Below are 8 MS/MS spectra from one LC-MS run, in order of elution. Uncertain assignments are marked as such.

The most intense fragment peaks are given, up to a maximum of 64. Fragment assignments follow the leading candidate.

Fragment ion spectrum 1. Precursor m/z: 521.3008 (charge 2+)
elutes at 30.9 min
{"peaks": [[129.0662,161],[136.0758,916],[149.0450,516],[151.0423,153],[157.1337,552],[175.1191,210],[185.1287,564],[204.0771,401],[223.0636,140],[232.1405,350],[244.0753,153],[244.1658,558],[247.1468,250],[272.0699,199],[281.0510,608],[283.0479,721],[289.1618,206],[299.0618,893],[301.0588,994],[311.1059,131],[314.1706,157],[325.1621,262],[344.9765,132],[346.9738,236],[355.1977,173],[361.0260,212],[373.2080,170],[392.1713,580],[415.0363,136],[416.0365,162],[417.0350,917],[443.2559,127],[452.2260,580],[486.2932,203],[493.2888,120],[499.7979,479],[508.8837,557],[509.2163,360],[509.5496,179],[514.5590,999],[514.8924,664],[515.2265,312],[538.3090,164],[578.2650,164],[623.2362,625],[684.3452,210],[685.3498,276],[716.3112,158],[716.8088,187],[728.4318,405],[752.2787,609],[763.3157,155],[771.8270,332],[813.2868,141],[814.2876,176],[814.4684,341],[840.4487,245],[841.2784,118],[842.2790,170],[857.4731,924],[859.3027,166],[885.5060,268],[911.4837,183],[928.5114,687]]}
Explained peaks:
157.1337	a2
185.1287	b2
244.1658	y2
314.1706	b3
355.1977	y3-H2O
373.2080	y3
486.2932	y4
728.4318	y6
840.4487	y7-NH3
857.4731	y7
911.4837	y8-NH3
928.5114	y8
Shortlist: {"IAEAK[Carbamyl]IEPK": "90%"}

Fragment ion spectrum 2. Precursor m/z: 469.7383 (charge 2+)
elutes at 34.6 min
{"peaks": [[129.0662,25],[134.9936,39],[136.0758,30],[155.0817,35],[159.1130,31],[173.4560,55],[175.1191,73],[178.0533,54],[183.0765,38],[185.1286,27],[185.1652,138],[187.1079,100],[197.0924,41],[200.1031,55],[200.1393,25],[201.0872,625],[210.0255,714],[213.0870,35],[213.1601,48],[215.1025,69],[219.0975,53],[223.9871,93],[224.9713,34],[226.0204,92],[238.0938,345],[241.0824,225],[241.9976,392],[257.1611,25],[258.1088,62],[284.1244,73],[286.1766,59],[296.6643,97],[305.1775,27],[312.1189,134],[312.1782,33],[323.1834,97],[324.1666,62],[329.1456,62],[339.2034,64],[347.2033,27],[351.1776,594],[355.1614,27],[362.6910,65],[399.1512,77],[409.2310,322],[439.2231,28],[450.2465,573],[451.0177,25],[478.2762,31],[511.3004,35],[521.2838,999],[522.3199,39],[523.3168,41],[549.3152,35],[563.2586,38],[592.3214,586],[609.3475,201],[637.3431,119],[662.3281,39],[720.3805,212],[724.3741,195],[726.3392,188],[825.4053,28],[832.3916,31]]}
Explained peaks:
185.1652	internal IV-CO
200.1031	internal AQ
201.0872	y2-H2O
213.1601	internal IV
219.0975	y2
238.0938	b2
258.1088	internal QE
296.6643	b6 2+
323.1834	a3
329.1456	y3-H2O
351.1776	b3
450.2465	b4
521.2838	b5
592.3214	b6
720.3805	b7
832.3916	b8-NH3
Shortlist: {"[Carbamyl]-GHIVAAQEA": "90%"}

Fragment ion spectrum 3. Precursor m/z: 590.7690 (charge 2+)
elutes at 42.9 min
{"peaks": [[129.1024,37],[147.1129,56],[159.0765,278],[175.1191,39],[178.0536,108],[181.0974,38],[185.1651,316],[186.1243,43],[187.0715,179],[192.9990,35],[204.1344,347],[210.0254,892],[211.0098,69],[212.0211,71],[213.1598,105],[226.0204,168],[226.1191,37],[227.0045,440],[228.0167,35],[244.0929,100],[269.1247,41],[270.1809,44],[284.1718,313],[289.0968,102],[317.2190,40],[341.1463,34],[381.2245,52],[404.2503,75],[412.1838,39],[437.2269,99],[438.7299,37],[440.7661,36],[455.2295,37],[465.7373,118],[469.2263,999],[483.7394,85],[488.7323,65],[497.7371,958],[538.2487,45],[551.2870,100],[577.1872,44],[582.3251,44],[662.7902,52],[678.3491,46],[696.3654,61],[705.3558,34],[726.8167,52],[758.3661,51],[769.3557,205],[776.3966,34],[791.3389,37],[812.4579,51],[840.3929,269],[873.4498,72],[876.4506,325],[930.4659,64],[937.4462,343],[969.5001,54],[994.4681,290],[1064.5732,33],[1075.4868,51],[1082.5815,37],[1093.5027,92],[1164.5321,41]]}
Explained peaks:
129.1024	y1-H2O
147.1129	y1
159.0765	a2
186.1243	y2-H2O
187.0715	b2
204.1344	y2
226.1191	internal AGP
244.0929	b3
317.2190	y3
341.1463	b4
404.2503	y4
412.1838	b5
437.2269	y8-CH4SO 2+
465.7373	y9-CH4SO 2+
469.2263	y8 2+
488.7323	y9-H2O 2+
497.7371	y9 2+
551.2870	y5
705.3558	y6-CH4SO
769.3557	y6
776.3966	y7-CH4SO
840.3929	y7
873.4498	y8-CH4SO
930.4659	y9-CH4SO
937.4462	y8
994.4681	y9
Shortlist: {"DAGPAW[Dioxidation]M[Oxidation]SIGK": "90%"}

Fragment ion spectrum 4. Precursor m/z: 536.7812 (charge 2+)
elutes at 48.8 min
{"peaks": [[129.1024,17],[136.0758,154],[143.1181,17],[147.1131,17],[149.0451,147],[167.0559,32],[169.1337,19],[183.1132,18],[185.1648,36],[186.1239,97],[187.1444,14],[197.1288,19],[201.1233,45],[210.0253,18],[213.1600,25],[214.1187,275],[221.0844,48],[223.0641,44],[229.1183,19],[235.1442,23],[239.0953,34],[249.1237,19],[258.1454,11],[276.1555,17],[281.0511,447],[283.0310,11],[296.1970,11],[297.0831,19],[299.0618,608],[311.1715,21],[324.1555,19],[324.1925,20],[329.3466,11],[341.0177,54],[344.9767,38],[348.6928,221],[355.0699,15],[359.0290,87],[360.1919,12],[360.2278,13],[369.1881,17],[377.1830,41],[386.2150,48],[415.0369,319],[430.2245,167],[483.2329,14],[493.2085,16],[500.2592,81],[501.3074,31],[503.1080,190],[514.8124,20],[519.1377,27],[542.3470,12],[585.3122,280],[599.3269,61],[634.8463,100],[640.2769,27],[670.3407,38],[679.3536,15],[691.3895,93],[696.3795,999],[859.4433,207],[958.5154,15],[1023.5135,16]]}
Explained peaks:
136.0758	immonium Y
169.1337	internal PV-CO
186.1239	a2
197.1288	internal PV
214.1187	b2
311.1715	internal PVN
348.6928	y6 2+
360.1919	internal VYP
369.1881	y3-NH3
377.1830	b3
386.2150	y3
430.2245	y7 2+
483.2329	y4-NH3
500.2592	y4
599.3269	y5
679.3536	y6-NH3
696.3795	y6
859.4433	y7
958.5154	y8
Shortlist: {"[Carbamyl]-AVYPVNPNR": "85%"}

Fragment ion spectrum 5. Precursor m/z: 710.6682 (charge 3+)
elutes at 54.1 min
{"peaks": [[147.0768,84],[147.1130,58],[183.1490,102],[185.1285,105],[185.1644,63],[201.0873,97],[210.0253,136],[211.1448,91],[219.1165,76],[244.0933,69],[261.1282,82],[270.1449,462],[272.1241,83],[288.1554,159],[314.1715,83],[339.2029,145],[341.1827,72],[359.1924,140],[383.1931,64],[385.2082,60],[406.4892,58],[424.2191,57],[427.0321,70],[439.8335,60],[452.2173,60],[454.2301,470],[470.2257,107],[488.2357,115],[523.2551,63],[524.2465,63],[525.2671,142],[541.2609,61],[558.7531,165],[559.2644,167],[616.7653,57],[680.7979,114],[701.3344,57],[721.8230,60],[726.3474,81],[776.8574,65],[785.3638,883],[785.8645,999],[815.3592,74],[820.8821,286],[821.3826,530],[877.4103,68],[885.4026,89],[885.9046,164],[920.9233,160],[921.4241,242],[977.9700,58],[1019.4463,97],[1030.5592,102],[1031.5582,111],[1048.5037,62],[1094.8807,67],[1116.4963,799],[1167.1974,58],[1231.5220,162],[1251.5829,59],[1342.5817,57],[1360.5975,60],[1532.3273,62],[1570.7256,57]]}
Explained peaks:
147.0768	a2
147.1130	y1
183.1490	internal PI-CO
185.1285	internal LA
201.0873	internal AE
211.1448	internal PI
244.0933	internal QD
270.1449	b3-H2O
272.1241	internal AEA
288.1554	b3
314.1715	internal LAE
339.2029	internal PIQ
341.1827	b4-H2O
359.1924	b4
385.2082	internal LAEA
454.2301	internal PIQD
470.2257	b5-H2O
488.2357	b5
541.2609	b6-H2O
558.7531	y10 2+
776.8574	y14-NH3 2+
785.3638	y14 2+
785.8645	y14 2+ iso1
815.3592	y7
820.8821	y15 2+
821.3826	y15 2+ iso1
885.4026	y16 2+
885.9046	y16 2+ iso1
920.9233	y17 2+
921.4241	y17 2+ iso1
1019.4463	y9
1116.4963	y10
1231.5220	y11
Shortlist: {"SSLAEAPIQDPGFDSEEAHK selected as M+2": "90%"}

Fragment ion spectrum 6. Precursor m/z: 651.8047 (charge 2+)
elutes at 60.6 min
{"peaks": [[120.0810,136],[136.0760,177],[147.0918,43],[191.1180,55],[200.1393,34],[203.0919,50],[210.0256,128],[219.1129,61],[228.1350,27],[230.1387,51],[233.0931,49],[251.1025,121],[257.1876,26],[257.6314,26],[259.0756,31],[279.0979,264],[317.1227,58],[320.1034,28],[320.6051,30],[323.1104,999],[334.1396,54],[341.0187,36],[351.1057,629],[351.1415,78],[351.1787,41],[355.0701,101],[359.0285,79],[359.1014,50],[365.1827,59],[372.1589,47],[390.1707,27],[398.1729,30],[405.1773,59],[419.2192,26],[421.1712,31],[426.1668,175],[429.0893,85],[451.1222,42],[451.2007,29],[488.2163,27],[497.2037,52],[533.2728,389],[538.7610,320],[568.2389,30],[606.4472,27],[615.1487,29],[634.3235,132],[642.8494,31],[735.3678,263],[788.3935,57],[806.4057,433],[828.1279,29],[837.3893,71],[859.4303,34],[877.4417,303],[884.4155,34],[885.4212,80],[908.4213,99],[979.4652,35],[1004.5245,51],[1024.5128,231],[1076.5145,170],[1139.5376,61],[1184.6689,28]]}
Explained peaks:
120.0810	immonium F
136.0760	immonium Y
191.1180	internal FA-CO
219.1129	internal FA
251.1025	a2
279.0979	b2
334.1396	internal DFA
365.1827	y2
398.1729	a3
405.1773	internal DFAA
426.1668	b3
488.2163	internal TPAW[Dioxidation]
497.2037	b4
533.2728	y4
568.2389	b5
634.3235	y5
735.3678	y6
788.3935	y7-H2O
806.4057	y7
859.4303	y8-H2O
877.4417	y8
1024.5128	y9
1139.5376	y10
Shortlist: {"YDFAATTPAW[Dioxidation]K": "90%"}

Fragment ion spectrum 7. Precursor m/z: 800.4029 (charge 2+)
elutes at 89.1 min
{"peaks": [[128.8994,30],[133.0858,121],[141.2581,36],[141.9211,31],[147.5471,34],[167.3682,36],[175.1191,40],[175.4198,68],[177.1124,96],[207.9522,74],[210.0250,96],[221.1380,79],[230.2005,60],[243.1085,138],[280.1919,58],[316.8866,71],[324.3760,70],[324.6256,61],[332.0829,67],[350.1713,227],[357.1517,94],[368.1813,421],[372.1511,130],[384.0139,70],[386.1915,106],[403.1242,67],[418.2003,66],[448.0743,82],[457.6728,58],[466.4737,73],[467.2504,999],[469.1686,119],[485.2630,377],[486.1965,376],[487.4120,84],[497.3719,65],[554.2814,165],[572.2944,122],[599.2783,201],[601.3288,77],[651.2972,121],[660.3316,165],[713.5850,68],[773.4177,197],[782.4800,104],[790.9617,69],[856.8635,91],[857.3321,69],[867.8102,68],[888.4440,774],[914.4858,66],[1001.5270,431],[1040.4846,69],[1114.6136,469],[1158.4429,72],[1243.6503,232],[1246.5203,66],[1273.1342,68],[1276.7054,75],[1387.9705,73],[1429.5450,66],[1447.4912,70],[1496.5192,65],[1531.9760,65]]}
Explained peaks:
175.1191	y1
357.1517	b3
372.1511	internal NQE
469.1686	b4-NH3
486.1965	b4
599.2783	b5
660.3316	y5
773.4177	y6
888.4440	y7
1001.5270	y8
1114.6136	y9
1243.6503	y10
Shortlist: {"[Carbamyl]-ANQELIDLQDEIR": "80%"}

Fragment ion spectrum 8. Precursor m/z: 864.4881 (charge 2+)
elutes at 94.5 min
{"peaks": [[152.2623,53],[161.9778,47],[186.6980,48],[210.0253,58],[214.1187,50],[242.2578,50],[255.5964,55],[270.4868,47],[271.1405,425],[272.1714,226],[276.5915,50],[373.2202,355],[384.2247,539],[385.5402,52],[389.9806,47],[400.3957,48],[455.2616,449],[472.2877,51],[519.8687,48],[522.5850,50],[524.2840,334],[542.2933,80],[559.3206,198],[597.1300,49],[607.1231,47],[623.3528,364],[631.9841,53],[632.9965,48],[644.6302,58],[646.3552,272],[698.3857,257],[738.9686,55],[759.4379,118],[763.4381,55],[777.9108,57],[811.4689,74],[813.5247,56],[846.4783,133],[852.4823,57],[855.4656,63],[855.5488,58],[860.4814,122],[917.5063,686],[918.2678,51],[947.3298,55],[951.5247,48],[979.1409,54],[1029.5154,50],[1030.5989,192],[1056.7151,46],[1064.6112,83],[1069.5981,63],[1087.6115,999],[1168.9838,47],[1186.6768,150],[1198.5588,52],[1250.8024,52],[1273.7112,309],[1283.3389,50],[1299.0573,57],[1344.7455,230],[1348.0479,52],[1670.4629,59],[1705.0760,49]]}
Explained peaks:
214.1187	b2
271.1405	b3
272.1714	y2
373.2202	y3
384.2247	b4
455.2616	b5
472.2877	y4
524.2840	b6-H2O
542.2933	b6
559.3206	y5
623.3528	b7-H2O
646.3552	y6
698.3857	b8
759.4379	y7
811.4689	b9
860.4814	y8
917.5063	y9
951.5247	b11-H2O
1030.5989	y10
1064.6112	b12-H2O
1069.5981	y11-H2O
1087.6115	y11
1186.6768	y12
1273.7112	y13
1344.7455	y14
Shortlist: {"[Carbamyl]-GIGLASVGLGTLSSVTPR": "90%"}

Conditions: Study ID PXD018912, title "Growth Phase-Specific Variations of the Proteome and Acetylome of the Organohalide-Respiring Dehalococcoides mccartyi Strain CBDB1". Sample source (organism): Dehalococcoides mccartyi CBDB1. Urea lysis with freeze/thaw and sonication, DTT/IAA, trypsin digestion, C18 desalting; acetyl-lysine peptides enriched with PTMScan antibody beads; nanoLC C18 100 min gradient, Orbitrap Fusion or Q Exactive HF, HCD data-dependent acquisition. Sample conditions: strain: CBDB1; material: cells; medium: carbonate-buffered synthetic medium with acetate, hydrogen and 1,2,3-trichlorobenzene. The proteins had been digested by trypsin.